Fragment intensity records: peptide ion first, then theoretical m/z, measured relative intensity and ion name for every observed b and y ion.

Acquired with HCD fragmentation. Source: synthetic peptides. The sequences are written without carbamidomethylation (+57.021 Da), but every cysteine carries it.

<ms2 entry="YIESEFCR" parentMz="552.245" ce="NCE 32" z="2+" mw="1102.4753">
<masses>175.119 277.155 335.150 349.650 406.197 470.713 482.218 611.261 698.293 827.335 940.419</masses>
<heights>48 143 40 2 16 2 120 61 363 999 103</heights>
<label>"y1" "b2" "y2" "y5++" "b3" "y7++" "y3" "y4" "y5" "y6" "y7"</label>
</ms2>

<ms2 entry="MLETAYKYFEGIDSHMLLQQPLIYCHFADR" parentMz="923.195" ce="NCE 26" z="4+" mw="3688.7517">
<masses>175.119 245.132 290.146 323.159 361.183 374.174 403.174 484.706 508.251 541.248 546.259 645.310 646.316 681.341 709.323 710.346 710.352 715.013 757.699 774.375 800.385 805.341 830.917 832.736 848.411 887.459 893.411 897.433 952.979 958.932 968.404 1015.474 1021.509 1048.841 1072.016 1072.520 1081.488 1122.538 1136.045 1200.074 1291.625 1305.143</masses>
<heights>511 396 104 118 160 188 105 382 199 223 173 323 983 125 117 412 412 103 136 160 285 553 280 106 254 446 402 166 259 352 999 502 131 160 430 604 574 117 279 674 557 190</heights>
<label>"y1" "b2" "y2" "y5++" "y3" "b3" "y6++" "y7++" "y4" "y8++" "b5" "y5" "y10++" "y16+++" "b6" "y11++" "y17+++" "b18+++" "b19+++" "y12++" "b20+++" "y6" "y13++" "b21+++" "y21+++" "y14++" "b15++" "y22+++" "y15++" "b16++" "y7" "b17++" "y16++" "y25+++" "b18++" "y26+++" "y8" "y18++" "b19++" "b20++" "y10" "b22++"</label>
</ms2>

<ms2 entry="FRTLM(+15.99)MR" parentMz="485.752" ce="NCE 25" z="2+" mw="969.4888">
<masses>175.119 304.177 412.217 665.344 667.327 796.384 823.428</masses>
<heights>999 152 552 128 477 209 486</heights>
<label>"y1" "b2" "y6++" "b5" "y5" "b6" "y6"</label>
</ms2>

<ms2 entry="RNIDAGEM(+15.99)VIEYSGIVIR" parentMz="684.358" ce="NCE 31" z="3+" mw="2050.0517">
<masses>175.119 378.685 452.203 499.262 501.737 557.377 570.299 627.321 644.409 756.363 807.472 903.399 936.515 1002.467 1049.599 1115.551 1148.667</masses>
<heights>218 75 424 97 224 308 223 175 390 410 703 614 999 489 284 74 94</heights>
<label>"y1" "b7++" "b8++" "b4" "b9++" "y5" "b5" "b6" "y6" "b7" "y7" "b8" "y8" "b9" "y9" "b10" "y10"</label>
</ms2>

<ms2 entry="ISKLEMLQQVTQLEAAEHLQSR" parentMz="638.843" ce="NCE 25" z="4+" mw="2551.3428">
<masses>175.119 201.123 262.151 320.680 329.218 351.696 385.201 385.204 390.210 408.238 420.720 427.890 442.302 456.238 461.572 472.268 494.595 503.294 520.760 536.297 537.281 571.345 577.302 579.967 585.831 617.662 636.355 640.353 641.331 661.342 691.855 700.384 702.385 741.389 742.051 756.926 769.395 784.750 805.418 813.760 815.470 840.432 869.448 911.469 925.990 943.528 1040.512 1071.587 1153.596 1170.655</masses>
<heights>17 62 15 7 27 8 7 7 32 32 17 18 23 52 60 111 17 22 119 189 37 64 221 55 72 30 64 36 202 16 999 21 147 452 12 9 42 29 453 78 134 33 74 41 14 90 39 79 28 23</heights>
<label>"y1" "b2" "y2" "y5++" "b3" "b6++" "y6++" "y10+++" "y3" "b7++" "y7++" "y11+++" "b4" "y8++" "y12+++" "b8++" "y13+++" "y4" "y9++" "b9++" "y14+++" "b5" "y10++" "y15+++" "b10++" "y16+++" "b11++" "y5" "y11++" "y17+++" "y12++" "b12++" "b6" "y13++" "y19+++" "b13++" "y6" "y20+++" "y14++" "y21+++" "b7" "y7" "y15++" "y8" "y16++" "b8" "y9" "b9" "y10" "b10"</label>
</ms2>

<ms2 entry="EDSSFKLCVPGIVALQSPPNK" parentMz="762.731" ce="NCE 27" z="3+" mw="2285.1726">
<masses>147.113 228.134 245.077 261.156 335.680 358.208 392.222 455.261 477.274 484.213 533.747 542.293 566.209 610.854 660.388 667.326 670.352 716.861 752.379 783.436 807.388 854.473 916.467 953.541 967.419 1066.487 1123.647 1333.646 1432.714 1503.751</masses>
<heights>84 34 55 42 28 93 53 999 112 37 38 546 18 519 30 342 424 217 186 461 60 712 70 609 147 573 91 182 45 30</heights>
<label>"y1" "y4++" "b2" "y2" "y6++" "y3" "y7++" "y4" "y9++" "b8++" "b9++" "y5" "b5" "y12++" "y13++" "b12++" "y6" "b13++" "b14++" "y7" "b7" "y8" "b17++" "y9" "b8" "b9" "y11" "b12" "b13" "b14"</label>
</ms2>